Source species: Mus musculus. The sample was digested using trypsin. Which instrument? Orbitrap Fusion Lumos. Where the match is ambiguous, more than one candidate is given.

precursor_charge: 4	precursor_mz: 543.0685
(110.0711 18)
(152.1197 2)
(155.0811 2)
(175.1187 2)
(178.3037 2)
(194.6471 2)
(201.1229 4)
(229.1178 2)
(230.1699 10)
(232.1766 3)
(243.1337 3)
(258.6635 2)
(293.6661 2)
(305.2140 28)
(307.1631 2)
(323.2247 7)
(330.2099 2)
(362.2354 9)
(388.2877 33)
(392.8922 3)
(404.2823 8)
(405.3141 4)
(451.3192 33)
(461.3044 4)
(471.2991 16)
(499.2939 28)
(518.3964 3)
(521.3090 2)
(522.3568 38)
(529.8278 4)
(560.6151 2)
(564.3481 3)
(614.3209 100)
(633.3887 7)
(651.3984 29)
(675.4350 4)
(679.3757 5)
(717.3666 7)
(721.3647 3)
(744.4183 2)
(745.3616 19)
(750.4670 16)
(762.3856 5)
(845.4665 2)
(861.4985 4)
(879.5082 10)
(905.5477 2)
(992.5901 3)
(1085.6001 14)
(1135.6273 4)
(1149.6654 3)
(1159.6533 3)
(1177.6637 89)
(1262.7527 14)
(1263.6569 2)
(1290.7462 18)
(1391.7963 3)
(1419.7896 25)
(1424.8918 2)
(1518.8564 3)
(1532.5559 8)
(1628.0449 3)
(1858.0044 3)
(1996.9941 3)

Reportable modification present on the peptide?
Yes. Present: a TMTpro tag on the N-terminus, a TMTpro tag on K5 and a TMTpro tag on K11.

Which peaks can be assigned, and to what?
110.0711 = immonium H, 201.1229 = internal-EV-CO, 229.1178 = internal-EV, 243.1337 = internal-IE, 305.2140 = cleaved tag, 362.2354 = b1, 451.3192 = y1, 471.2991 = a2, 499.2939 = b2, 522.3568 = y2, 564.3481 = internal-MK(tmtpro), 614.3209 = b3, 633.3887 = y3-H2O, 651.3984 = y3, 675.4350 = internal-K(tmtpro)IE, 679.3757 = internal-DMK(tmtpro), 717.3666 = a4, 745.3616 = b4, 750.4670 = y4, 861.4985 = y5-H2O, 879.5082 = y5, 992.5901 = y6, 1149.6654 = a5, 1159.6533 = b5-H2O, 1177.6637 = b5, 1262.7527 = a6, 1290.7462 = b6, 1391.7963 = a7, 1419.7896 = b7, 1424.8918 = y7, 1518.8564 = b8

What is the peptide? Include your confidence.
  (tmtpro)-GHDMK(tmtpro)IEVEAK(tmtpro)	0.99

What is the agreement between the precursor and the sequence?
The computed m/z is 543.0684; the error is therefore +0.2 ppm.

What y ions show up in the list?
y1, y2, y3, y4, y5, y6 and y7.